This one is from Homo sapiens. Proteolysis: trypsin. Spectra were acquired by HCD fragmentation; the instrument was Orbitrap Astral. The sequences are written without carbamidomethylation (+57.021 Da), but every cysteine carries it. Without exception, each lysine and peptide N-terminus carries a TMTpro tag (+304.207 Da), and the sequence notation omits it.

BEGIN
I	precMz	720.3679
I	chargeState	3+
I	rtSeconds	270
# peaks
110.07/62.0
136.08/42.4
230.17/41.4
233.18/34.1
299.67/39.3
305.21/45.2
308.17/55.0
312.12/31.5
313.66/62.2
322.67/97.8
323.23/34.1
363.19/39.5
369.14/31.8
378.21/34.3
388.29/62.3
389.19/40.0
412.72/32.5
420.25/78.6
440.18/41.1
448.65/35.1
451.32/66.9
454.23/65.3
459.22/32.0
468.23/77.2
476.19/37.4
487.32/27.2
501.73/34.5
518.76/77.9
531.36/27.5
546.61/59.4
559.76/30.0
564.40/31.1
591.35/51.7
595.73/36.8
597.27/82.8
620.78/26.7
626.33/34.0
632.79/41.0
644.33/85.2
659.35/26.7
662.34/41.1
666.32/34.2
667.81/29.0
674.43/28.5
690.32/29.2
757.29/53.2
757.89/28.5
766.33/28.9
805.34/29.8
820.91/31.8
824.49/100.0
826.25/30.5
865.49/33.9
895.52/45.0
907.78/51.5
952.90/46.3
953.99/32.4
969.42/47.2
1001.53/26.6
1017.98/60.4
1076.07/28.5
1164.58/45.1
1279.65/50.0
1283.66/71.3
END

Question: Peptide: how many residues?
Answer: Its length is 13 residues.

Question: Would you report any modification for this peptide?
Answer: No reportable modification.

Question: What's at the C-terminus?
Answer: The residue is lysine (K).

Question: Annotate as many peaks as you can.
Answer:
- 451.32: y1 +K
- 564.40: y2 +L
- 824.49: y4 +ME
- 895.52: y5 +A
- 420.25: b1 +D
- 644.33: b3 +HS
- 322.67: b3++
- 468.23: b5++ +YQ
- 597.27: b7++ +EE
- 632.79: b8++ +A
- 626.33: b3-H2O
- 313.66: b3-H2O++
- 459.22: b5-H2O++
- 110.07: imm. H
- 136.08: imm. Y
- 305.21: cleaved tag

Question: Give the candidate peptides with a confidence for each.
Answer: DHSYQEEAAMELK
Certainty: 0.99

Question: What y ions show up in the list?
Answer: y1, y2, y4 and y5.